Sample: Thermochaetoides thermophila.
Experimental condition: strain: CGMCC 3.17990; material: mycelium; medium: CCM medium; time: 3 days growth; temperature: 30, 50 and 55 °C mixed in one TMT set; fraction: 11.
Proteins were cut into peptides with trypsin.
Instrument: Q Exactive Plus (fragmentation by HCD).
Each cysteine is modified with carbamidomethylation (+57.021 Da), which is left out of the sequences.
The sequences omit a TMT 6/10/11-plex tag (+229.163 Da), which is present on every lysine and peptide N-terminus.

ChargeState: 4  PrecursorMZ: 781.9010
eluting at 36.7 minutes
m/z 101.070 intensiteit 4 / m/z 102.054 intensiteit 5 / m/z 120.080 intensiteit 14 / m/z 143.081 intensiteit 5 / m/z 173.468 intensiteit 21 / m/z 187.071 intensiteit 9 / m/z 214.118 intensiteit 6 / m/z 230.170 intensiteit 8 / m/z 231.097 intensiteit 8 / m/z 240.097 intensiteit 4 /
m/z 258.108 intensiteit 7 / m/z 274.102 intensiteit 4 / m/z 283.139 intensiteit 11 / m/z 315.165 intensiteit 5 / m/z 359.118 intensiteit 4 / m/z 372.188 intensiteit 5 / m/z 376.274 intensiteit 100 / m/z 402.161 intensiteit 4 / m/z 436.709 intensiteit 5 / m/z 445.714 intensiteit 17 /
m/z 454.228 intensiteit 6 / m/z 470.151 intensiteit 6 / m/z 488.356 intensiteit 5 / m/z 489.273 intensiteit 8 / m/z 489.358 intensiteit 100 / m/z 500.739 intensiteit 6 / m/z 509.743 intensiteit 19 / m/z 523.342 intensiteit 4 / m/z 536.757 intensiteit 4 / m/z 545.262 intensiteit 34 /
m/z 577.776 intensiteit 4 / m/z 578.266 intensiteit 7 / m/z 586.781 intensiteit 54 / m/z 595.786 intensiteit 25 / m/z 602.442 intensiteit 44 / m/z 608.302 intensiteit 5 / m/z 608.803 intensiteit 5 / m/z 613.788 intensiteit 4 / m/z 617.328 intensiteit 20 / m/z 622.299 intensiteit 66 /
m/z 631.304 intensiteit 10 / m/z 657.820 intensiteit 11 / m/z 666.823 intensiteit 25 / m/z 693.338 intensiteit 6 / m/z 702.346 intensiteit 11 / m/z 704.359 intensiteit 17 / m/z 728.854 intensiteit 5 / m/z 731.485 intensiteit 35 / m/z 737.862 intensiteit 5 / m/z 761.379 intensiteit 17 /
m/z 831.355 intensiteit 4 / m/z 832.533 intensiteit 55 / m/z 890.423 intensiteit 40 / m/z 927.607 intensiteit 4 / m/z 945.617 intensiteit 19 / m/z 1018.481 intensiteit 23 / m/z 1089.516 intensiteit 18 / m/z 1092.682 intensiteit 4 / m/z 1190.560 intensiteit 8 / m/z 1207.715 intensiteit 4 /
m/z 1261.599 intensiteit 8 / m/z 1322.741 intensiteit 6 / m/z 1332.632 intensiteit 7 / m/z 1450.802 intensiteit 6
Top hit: MQQSGEQATAAAAAEGADDFLTELLK, 99%
PTMs: only the fixed ones
Elemental formula: C128[13C]8H220N32[15N]2O47S
Mass error: -1.6 ppm
Intensity explained: 62%
Bonds covered: 20 of 25
Protein: Uncharacterized protein (CTHT_0063150, G0SEB4)
Position in protein: 205-230
Taxon: Chaetomium thermophilum
Measured neutral mass: 3123.575 Da
Residues the ladder does not order: M1-Q2, A12-E15, G16-A17
Peaks accounted for:
immonium Q	101.07
immonium E	102.05
immonium F	120.08
AA internal	143.08
GE internal	187.07
AAA internal	214.12
intact tag	230.17
TE internal	231.10
EQ-H2O internal	240.10
EQ internal	258.11
SGE internal	274.10
ATAA internal	315.17
GADD internal	359.12
QATA internal	372.19
y1	376.27
QSGE internal	402.16
b2	489.27
y2	489.36
y3	602.44
b3	617.33
b4	704.36
y4	731.49
b5	761.38
y5	832.53
b6	890.42
y6-H2O	927.61
y6	945.62
b7	1018.48
b8	1089.52
y7	1092.68
b9	1190.56
y8	1207.72
b10	1261.60
y9	1322.74
b11	1332.63
y11	1450.80